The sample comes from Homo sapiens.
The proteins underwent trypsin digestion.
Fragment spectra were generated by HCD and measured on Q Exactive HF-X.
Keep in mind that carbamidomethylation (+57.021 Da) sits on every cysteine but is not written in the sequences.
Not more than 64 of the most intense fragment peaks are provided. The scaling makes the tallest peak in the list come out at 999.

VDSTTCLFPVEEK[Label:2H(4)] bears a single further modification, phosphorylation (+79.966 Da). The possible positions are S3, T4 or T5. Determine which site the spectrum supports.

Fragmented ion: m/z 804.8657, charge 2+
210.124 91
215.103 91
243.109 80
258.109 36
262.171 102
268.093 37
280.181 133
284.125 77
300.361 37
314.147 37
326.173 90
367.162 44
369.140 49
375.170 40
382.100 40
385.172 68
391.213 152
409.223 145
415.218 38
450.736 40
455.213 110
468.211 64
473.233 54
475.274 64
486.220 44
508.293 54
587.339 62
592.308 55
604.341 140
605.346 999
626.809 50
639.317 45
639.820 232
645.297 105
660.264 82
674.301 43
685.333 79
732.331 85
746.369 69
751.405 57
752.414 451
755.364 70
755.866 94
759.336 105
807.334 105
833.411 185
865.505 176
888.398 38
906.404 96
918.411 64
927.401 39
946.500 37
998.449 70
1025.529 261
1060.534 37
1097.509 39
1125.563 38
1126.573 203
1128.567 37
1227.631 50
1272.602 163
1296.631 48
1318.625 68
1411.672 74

b3 at 382.100 and y10 at 1227.631 can be explained by S3 but not by T4. b3 at 382.100, y9 at 1126.573 and y10 at 1227.631 can be explained by S3 but not by T5. Position of the modification: S3. Written out: VDS[Phospho]TTCLFPVEEK[Label:2H(4)].

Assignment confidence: secure, 99%
Labelled peaks: y2 (280.18); y3 (409.22); y4 (508.29); y5 (605.35); y6 (752.41); y7 (865.51); y8 (1025.53); y9 (1126.57); y10 (1227.63); b2 (215.10); b3 (382.10); y2-H2O (262.17); y3-H2O (391.21); y5-H2O (587.34); y12-H3PO4 (1411.67); b3-H3PO4 (284.13); b4-H3PO4 (385.17); b5-H3PO4 (486.22); b7-H3PO4 (759.34); b8-H3PO4 (906.40); int(PVE) (326.17); int(TCL) (375.17); int(PVEE) (455.21)